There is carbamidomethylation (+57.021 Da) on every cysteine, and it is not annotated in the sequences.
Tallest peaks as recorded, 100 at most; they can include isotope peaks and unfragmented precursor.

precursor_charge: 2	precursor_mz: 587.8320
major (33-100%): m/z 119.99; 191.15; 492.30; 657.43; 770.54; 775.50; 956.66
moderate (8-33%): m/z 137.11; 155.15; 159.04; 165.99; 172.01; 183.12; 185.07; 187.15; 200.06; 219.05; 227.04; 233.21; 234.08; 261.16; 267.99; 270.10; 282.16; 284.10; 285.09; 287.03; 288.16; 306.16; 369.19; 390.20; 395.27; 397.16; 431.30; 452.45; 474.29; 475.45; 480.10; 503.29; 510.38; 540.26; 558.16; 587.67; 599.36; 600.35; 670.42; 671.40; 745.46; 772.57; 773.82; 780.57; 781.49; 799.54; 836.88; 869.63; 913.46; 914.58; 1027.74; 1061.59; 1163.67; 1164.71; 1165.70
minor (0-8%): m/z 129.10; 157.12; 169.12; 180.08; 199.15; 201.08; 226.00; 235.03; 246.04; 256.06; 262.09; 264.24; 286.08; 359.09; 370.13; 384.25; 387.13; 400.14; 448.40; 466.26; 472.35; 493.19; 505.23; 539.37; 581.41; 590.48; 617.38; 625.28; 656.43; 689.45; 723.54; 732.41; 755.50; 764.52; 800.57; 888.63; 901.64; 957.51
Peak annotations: {"155.15": "y1", "431.30": "y3", "657.43": "y5", "770.54": "y6", "869.63": "y7", "956.66": "y8", "1027.74": "y9", "219.05": "b2", "306.16": "b3", "137.11": "y1-H2O", "288.16": "b3-H2O", "191.15": "a2", "957.51": "y8 13C"}
Match: FASVLPEYLK[Label:13C(6)15N(2)]
P(correct): 0.99
Elemental formula: C51[13C]6H87N9[15N]2O15
Theoretical neutral mass: 1173.6525 Da
Error: -2.6 ppm
Backbone bonds with an ion: 7 of 9
From protein: Condensin-2 complex subunit G2 (NCAPG2, Q86XI2)
Residues: 651-660
Protein's organism: Homo sapiens
Observed mass: 1173.649 Da

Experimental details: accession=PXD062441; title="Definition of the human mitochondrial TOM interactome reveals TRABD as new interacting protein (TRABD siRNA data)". Biological source: Homo sapiens. Cleaved with trypsin. Spectra from Orbitrap Ascend, fragmentation method HCD. Fragment masses are of low resolution, good to about 0.5 m/z.